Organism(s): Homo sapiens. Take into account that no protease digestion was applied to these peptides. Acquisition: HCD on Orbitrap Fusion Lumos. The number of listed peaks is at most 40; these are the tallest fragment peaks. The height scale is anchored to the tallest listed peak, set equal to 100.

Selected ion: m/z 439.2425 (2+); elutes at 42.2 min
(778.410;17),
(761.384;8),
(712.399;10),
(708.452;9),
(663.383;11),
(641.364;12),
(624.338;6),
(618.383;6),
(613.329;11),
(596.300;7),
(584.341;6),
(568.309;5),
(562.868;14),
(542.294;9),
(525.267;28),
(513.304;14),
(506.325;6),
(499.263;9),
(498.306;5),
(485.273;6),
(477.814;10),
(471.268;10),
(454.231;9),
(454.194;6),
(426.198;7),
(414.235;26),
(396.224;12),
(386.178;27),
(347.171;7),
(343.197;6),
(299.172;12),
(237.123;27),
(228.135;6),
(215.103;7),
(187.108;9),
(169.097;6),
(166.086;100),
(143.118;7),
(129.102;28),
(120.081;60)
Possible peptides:
1) VDKAVQAF (prob. 99%)
PTMs: none | Elemental formula: C40H64N10O12 | Error: -0.1 ppm | Matched intensity: 60% | Backbone bonds with an ion: 7 of 7 | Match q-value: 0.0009 | Protein match: SPATS2-like protein (SPATS2L, Q9NUQ6) | Protein positions: 40-47 | Measured neutral mass: 876.470 Da
Peak annotations: [(120.08, "imm F"), (166.09, "y1"), (187.11, "a2"), (215.10, "b2"), (228.14, "internal-VQ"), (237.12, "y2"), (299.17, "internal-AVQ"), (343.20, "b3"), (347.17, "y3-H2O"), (396.22, "b4-H2O"), (414.24, "b4"), (513.30, "b5"), (624.34, "b6-NH3"), (641.36, "b6"), (663.38, "y6"), (712.40, "b7"), (761.38, "y7-NH3"), (778.41, "y7")]